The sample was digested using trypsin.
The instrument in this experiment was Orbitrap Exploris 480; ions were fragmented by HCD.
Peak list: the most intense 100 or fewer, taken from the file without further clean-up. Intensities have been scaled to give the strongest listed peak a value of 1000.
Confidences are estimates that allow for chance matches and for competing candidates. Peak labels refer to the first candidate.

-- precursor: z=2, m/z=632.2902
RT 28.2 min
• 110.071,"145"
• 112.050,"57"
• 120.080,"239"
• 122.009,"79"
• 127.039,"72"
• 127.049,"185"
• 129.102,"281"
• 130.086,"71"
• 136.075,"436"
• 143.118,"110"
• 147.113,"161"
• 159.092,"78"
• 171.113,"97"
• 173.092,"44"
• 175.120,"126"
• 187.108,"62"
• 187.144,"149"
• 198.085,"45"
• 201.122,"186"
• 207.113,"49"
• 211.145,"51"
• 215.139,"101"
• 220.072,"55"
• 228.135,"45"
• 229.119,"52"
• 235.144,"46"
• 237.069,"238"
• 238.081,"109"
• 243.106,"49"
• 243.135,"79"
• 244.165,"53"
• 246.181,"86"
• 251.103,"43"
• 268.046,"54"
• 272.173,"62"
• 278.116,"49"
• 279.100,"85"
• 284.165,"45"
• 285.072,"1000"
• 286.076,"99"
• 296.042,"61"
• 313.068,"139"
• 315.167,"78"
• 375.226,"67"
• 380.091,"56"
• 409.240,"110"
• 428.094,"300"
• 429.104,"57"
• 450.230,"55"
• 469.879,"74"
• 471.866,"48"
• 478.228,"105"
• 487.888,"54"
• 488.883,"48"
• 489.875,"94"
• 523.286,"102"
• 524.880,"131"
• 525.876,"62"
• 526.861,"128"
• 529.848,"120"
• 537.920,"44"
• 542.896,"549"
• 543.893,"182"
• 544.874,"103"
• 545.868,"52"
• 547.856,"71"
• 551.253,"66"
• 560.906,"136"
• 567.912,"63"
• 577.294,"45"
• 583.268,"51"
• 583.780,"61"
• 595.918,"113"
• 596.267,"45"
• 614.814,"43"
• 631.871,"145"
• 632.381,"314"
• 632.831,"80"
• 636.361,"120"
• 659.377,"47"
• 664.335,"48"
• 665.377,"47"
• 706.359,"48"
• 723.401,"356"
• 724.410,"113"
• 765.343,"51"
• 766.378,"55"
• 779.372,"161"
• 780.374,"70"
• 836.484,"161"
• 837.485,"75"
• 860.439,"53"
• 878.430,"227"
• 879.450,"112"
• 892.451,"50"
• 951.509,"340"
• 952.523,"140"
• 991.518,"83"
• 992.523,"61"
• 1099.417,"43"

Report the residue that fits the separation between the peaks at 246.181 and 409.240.
Taking the difference yields 163.059, in agreement with tyrosine (Y), residue mass 163.063.

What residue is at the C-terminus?
The residue is lysine (K).

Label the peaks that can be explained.
122.009,a1
129.102,y1-H2O
130.086,y1-NH3
136.075,Y immonium
147.113,y1
246.181,y2
285.072,a2
286.076,a2 13C
313.068,b2
315.167,internal-SLN
409.240,y3
428.094,b3
478.228,internal-SLNY
523.286,y4
636.361,y5
723.401,y6
724.410,y6 13C
836.484,y7
837.485,y7 13C
951.509,y8

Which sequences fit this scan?
#1 C[Methylthio]YDISLNYVK - 99%

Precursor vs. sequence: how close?
Using the theoretical m/z of 632.2910, one obtains an error of -1.3 ppm.

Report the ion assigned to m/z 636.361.
The peak at m/z 636.361 belongs to y5, i.e. the last 5 residues (LNYVK), charge 1+.